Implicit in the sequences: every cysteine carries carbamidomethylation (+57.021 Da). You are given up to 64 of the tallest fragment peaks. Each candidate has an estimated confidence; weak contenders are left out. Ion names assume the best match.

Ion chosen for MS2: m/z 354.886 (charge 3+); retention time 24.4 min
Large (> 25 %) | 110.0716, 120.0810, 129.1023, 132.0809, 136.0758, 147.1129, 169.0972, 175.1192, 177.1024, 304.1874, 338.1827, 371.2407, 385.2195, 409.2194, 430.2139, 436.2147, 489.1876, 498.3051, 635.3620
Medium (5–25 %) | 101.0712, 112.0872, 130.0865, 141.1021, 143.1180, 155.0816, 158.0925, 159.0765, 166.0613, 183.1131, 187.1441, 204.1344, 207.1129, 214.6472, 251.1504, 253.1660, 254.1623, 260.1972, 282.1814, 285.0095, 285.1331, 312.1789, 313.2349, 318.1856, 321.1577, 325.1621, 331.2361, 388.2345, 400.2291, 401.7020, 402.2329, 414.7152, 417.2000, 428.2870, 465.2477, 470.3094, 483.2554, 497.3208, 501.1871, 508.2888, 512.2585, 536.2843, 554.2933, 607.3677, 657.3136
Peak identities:
m/z 147.11: y1
m/z 260.20: y2
m/z 331.24: y3
m/z 428.29: y4
m/z 214.65: y4 2+
m/z 385.22: b3
m/z 498.31: b4
m/z 635.36: b5
m/z 318.19: b5 2+
m/z 402.23: b7 2+
m/z 129.10: y1-H2O
m/z 130.09: y1-NH3
m/z 253.17: b2-NH3
m/z 470.31: a4
m/z 607.37: a5
m/z 282.18: internal-PAL
m/z 110.07: Imm-H
m/z 112.09: Imm-R-NH3
Assignment: LRDLHPALK, 99%
Modified residues: none
Elemental formula: C48H83N15O12
Calculated mass: 1061.6346 Da
Intensity explained: 30%
Cleavages seen: 6 of 8
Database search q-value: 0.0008
From protein: UDP-glucose ceramide glucosyltransferase-like 1 (UGGT1, A0A3Q2GVI2)
Taxon: Equus caballus
Order taken from the database: L1-D3

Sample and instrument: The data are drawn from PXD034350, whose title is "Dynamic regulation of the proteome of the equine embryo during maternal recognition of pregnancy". Sampled organism(s): Equus caballus. Conditions of this sample: material: embryo (conceptus). The peptides result from digestion with trypsin. The mass spectrometer used was Q Exactive HF, with HCD as the fragmentation method.